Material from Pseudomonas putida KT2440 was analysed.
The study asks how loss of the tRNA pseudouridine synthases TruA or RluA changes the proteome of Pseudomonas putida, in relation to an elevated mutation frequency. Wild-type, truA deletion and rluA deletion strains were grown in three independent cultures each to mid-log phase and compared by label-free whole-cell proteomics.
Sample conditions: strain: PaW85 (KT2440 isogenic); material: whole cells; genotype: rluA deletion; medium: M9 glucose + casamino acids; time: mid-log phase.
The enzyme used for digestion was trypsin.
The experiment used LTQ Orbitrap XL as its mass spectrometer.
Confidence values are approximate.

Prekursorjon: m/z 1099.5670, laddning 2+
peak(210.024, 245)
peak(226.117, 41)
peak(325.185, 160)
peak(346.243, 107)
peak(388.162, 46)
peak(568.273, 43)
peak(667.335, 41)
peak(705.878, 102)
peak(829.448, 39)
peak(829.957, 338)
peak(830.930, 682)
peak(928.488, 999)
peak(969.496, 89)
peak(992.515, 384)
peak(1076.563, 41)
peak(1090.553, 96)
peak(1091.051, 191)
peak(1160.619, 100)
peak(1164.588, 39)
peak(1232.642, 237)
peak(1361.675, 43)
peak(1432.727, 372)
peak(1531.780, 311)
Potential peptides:
1. VDGAPQVVAEGVSKEAAEDAKK, probability 0.90
Elemental formula: C93H156N26O35 | Calculated monoisotopic mass: 2197.1226 Da | Explained intensity: 65% | Cleavages seen: 9 of 21 | From protein: Large ribosomal subunit protein bL12 (rplL, P0A157) | Location: 88-109 | Taxon: Pseudomonas putida | Precursor neutral mass: 2197.119 Da | Order taken from the database: V1-D2, G3-A4, P5-Q6, G11-V12, S13-D19, A20-K22
Fragment annotation: 346.243 [y3+], 1076.563 [y10+], 1232.642 [y12+], 1361.675 [y13+], 1432.727 [y14+], 1531.780 [y15+], 928.488 [y18++], 992.515 [y20++], 568.273 [b6+], 667.335 [b7+], 1090.553 [precursor-H2O++], 1091.051 [precursor-NH3++], 226.117 [int. PQ], 325.185 [int. PQV]